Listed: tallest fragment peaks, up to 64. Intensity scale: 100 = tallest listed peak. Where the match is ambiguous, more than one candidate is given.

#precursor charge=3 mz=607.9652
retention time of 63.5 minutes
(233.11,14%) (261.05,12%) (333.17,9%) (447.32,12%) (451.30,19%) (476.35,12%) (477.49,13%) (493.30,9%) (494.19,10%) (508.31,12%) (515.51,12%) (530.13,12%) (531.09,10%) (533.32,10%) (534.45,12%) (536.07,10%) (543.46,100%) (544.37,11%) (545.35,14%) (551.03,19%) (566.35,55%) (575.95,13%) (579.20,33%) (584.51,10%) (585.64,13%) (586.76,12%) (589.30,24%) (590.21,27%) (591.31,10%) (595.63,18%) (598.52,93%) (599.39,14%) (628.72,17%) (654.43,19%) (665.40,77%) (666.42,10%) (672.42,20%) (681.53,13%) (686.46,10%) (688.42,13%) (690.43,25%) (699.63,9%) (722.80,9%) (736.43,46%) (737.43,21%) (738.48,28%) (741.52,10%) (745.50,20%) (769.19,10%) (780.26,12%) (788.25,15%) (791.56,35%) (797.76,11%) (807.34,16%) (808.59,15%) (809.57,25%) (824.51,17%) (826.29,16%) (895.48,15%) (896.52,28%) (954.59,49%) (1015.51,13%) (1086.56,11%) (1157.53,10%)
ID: GFQNPDEVGAAAVDYLR (0.99)
Formula: C80H120N22O27
Calculated mass: 1820.8693 Da
Mass error: +2.4 ppm
Intensity explained: 42%
Cleavages seen: 10 of 16
Order not fixed by the main ion series: G1-F2, P5-E7, V8-A10, Y15-L16
Interpreted peaks:
- b3, 333.17
- b4, 447.32
- y3, 451.30
- b10++, 508.31
- b11++, 543.46
- y4, 566.35
- b12++, 579.20
- y5, 665.40
- y5 13C, 666.42
- b14++, 686.46
- y13++, 688.42
- y6, 736.43
- y6 13C, 737.43
- y14++, 745.50
- b7, 788.25
- y7, 807.34
- y15++, 809.57
- b16++, 824.51
- b10, 1015.51
- b11, 1086.56
- b12, 1157.53

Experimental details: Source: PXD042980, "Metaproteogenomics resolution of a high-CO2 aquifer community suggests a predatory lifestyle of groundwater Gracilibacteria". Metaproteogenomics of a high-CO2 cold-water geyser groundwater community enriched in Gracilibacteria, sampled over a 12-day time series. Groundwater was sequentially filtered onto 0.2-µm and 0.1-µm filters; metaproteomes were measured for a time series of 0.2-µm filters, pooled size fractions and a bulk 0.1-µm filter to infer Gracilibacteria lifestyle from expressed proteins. Experimental condition: organism: groundwater microbial community; material: filtered groundwater biomass; setting: high-CO2 cold-water geyser groundwater; extract: SDS protein extract, in-gel tryptic digest. Cleaved with trypsin. Instrument: LTQ Orbitrap Elite; fragmentation: CID. Fragment masses are of low resolution, good to about 0.5 m/z.